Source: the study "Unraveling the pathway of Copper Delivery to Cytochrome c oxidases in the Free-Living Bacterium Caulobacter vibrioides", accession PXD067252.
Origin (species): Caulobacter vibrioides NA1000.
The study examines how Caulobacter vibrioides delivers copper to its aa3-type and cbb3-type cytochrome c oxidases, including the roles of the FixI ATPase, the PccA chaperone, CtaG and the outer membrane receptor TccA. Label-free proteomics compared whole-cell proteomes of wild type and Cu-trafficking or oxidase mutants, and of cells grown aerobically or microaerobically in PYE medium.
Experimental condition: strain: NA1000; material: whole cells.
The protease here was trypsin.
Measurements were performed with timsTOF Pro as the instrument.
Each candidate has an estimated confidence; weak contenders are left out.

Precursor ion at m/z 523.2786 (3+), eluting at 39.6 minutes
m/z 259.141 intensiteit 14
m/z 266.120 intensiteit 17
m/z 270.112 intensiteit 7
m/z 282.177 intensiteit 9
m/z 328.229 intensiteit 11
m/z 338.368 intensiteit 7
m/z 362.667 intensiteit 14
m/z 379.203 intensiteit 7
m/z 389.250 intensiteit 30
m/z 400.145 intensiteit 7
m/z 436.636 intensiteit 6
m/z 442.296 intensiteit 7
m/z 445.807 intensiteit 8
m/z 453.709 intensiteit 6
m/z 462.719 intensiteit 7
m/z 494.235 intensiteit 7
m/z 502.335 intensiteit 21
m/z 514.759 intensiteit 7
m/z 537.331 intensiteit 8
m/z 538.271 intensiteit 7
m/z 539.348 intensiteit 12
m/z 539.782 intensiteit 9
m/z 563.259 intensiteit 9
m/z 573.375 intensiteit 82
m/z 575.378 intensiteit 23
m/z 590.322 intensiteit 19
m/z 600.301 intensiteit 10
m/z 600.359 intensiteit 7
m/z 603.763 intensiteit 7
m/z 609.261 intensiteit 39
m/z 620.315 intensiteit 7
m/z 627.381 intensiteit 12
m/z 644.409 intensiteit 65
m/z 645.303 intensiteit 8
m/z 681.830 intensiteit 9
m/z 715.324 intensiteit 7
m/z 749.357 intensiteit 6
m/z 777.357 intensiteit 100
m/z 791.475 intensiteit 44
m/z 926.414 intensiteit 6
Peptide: HQLDDPAFAALLTR (confidence 99%)
PTMs: none | Elemental formula: C70H110N20O21 | Share of listed intensity explained: 66% | Bond coverage: 9 of 13 | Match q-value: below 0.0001 | From protein: Beta-xylanase (CCNA_03137, A0A0H3CBI1) | Neutral mass: 1566.814 Da | Order not fixed by the main ion series: H1-Q2, P6-A7, L12-R14
Matched peaks: 259.141 is y2-NH3, 266.120 is b2, 379.203 is b3, 389.250 is y3, 453.709 is b8-H2O²⁺, 462.719 is b8²⁺, 494.235 is b4, 502.335 is y4, 573.375 is y5, 609.261 is b5, 627.381 is y6-NH3, 644.409 is y6, 749.357 is a7, 777.357 is b7, 791.475 is y7